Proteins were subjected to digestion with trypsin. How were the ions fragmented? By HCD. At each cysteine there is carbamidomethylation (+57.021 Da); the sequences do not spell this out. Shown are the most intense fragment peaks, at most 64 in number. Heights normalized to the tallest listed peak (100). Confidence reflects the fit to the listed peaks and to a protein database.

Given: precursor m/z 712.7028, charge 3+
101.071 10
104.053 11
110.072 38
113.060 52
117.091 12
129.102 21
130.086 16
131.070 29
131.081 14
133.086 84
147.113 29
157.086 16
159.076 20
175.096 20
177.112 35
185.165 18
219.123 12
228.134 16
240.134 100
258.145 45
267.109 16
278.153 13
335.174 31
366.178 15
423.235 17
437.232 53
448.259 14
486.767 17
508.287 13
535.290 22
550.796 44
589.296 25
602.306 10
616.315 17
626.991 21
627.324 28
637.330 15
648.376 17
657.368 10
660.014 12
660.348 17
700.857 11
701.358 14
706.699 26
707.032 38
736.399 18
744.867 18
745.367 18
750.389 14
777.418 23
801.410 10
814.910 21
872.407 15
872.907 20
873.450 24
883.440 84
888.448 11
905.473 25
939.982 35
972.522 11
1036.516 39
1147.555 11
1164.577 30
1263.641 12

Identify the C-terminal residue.
K, that is, lysine.

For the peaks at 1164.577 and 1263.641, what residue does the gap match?
It works out to 99.064, which fits valine (V) (residue mass 99.068).

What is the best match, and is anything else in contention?
- GTVIHEVHVQMQELSLGMK - 0.99

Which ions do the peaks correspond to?
y1	147.113
y2	278.153
y3	335.174
y4	448.259
y5	535.290
y6	648.376
y7	777.418
y8	905.473
y9	1036.516
y10	1164.577
y11	1263.641
y12 2+	700.857
y13 2+	750.389
y14 2+	814.910
y15 2+	883.440
y16 2+	939.982
y16 3+	626.991
y17 3+	660.014
b2	159.076
b3	258.145
b5	508.287
b6	637.330
b7	736.399
b8	873.450
b8 2+	437.232
b9	972.522
b9 2+	486.767
b10 2+	550.796
b11 2+	616.315
b13 2+	744.867
b14 2+	801.410
y1-H2O	129.102
y1-NH3	130.086
y8-NH3	888.448
y10-NH3	1147.555
b3-H2O	240.134
a2	131.081
parent-H2O 3+	706.699
parent-NH3 3+	707.032
internal-VQ	228.134
internal-HE	267.109
internal-HEV	366.178
imm Q	101.071
imm M	104.053
imm H	110.072
y16 3+ M+1	627.324
y17 3+ M+1	660.348
y12 2+ M+1	701.358
b13 2+ M+1	745.367